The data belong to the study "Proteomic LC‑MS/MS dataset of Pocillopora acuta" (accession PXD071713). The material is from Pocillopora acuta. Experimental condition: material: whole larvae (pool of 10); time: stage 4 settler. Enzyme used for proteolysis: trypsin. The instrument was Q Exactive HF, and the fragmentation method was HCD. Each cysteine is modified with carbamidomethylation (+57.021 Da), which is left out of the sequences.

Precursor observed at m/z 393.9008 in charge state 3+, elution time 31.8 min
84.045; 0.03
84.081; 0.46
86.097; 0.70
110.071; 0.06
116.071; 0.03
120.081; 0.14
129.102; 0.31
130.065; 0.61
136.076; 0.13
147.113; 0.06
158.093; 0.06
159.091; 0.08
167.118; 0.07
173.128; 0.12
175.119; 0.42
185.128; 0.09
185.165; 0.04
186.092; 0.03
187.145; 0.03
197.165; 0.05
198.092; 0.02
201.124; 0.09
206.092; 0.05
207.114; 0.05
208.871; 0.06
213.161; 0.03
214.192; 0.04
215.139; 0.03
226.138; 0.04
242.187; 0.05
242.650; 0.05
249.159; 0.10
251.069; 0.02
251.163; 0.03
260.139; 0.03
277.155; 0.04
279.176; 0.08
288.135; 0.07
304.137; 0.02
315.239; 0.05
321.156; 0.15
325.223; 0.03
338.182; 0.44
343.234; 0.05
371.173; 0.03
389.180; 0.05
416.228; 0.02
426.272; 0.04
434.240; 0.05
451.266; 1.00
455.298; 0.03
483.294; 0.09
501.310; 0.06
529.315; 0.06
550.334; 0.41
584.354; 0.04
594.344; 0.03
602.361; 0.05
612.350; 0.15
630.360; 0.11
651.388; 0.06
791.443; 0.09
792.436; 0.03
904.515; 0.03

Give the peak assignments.
175.12 y1, 338.18 y2, 451.27 y3, 226.14 y3++, 550.33 y4, 651.39 y5, 242.19 b2, 343.23 b3, 529.32 b4, 630.36 b5, 158.09 y1-NH3, 321.16 y2-NH3, 434.24 y3-NH3, 325.22 b3-H2O, 612.35 b5-H2O, 214.19 a2, 315.24 a3, 173.13 internal TV-CO, 185.17 internal VL-CO, 187.15 internal IT-CO, 201.12 internal TV, 213.16 internal VL, 215.14 internal IT, 249.16 internal LY-CO, 260.14 internal TW-CO, 277.16 internal LY, 288.14 internal TW, 371.17 internal TWT-H2O, 389.18 internal TWT, 84.08 imm K-NH3, 86.10 imm L/I, 136.08 imm Y, 159.09 imm W

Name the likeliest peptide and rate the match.
- KITWTVLYR, probability 0.99

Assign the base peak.
The ion at m/z 451.266 is y3, corresponding to the last 3 residues (LYR), charge 1+.

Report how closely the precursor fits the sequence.
m/z calculated: 393.9010. Resulting error: -0.5 ppm.